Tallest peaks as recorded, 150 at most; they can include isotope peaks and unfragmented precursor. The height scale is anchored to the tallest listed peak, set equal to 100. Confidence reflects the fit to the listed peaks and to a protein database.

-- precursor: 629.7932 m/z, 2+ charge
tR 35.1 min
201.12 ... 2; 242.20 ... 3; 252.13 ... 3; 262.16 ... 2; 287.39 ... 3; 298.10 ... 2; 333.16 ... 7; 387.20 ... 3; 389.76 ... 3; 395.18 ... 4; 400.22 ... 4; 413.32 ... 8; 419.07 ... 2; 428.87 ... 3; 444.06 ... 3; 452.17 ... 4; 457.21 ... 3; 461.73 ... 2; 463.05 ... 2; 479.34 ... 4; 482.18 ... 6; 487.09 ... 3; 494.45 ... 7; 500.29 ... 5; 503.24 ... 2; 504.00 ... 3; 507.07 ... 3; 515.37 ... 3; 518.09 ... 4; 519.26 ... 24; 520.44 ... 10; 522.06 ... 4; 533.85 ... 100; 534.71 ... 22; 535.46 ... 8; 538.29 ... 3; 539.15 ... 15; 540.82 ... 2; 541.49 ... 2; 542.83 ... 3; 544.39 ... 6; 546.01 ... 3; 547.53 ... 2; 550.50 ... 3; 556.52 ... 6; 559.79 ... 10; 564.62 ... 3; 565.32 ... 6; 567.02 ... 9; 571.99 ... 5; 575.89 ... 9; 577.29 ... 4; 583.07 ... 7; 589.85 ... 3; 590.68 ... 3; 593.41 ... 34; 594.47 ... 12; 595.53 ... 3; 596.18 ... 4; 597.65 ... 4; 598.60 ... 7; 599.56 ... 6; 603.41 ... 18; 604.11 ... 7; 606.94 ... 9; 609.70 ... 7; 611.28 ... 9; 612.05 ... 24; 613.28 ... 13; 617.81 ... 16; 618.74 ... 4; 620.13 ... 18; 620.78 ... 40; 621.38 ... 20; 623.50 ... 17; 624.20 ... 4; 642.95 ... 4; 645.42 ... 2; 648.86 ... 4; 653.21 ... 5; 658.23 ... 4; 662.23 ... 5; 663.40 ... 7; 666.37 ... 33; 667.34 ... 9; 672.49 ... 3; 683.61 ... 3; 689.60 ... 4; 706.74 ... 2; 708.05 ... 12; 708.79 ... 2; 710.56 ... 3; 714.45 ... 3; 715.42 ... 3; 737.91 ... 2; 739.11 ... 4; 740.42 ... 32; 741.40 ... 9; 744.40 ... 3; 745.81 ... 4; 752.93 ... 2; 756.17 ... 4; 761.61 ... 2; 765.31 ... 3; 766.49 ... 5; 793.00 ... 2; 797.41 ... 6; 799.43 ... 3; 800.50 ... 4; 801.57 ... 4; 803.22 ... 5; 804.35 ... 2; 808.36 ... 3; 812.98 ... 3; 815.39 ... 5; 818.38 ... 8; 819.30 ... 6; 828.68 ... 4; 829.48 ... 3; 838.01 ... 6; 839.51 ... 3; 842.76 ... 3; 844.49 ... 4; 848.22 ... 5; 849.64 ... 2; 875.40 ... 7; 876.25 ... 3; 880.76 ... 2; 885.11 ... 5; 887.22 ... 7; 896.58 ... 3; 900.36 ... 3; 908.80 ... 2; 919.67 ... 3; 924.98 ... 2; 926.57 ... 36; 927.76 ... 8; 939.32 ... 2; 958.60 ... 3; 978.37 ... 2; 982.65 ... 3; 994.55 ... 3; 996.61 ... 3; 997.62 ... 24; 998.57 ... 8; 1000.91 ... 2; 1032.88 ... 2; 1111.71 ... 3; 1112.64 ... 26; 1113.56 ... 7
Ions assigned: 262.16 (y_2+ +DQ), 333.16 (y_3+ +A), 519.26 (y_5+ +GE), 666.37 (y_6+ +F), 994.55 (y_9+ +NDV), 593.41 (b_5+), 740.42 (b_6+ +F), 797.41 (b_7+ +G), 926.57 (b_8+ +E), 997.62 (b_9+ +A), 1112.64 (b_10+ +D), 620.78 (precursor-H2O++), 520.44 (y_5+ iso1), 594.47 (b_5+ iso1), 667.34 (y_6+ iso1), 741.40 (b_6+ iso1), 927.76 (b_8+ iso1), 998.57 (b_9+ iso1), 1113.56 (b_10+ iso1)
Possible sequences:
- K[+8.0142]QNDVFGEADQ | 0.98
Molecular formula: C46[13C]6H79N13[15N]2O21
Share of listed intensity explained: 31%
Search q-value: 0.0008
From protein: Rab GDP dissociation inhibitor alpha (Gdi1, P50396)
Stretches of unproven order: K1-Q2, N3-V5

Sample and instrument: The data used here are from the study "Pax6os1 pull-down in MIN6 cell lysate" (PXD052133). This one is from Mus musculus. Streptavidin-aptamer tagged RNA bait on streptavidin beads, incubated with SILAC MIN6 lysate (heavy: Pax6os1; light: Slc16a1 3' UTR control), biotin elution; Orbitrap Fusion LC-MS/MS. Protease: trypsin. Instrument: Orbitrap Fusion; fragmentation: CID. Fragment m/z values are accurate only to about 0.5.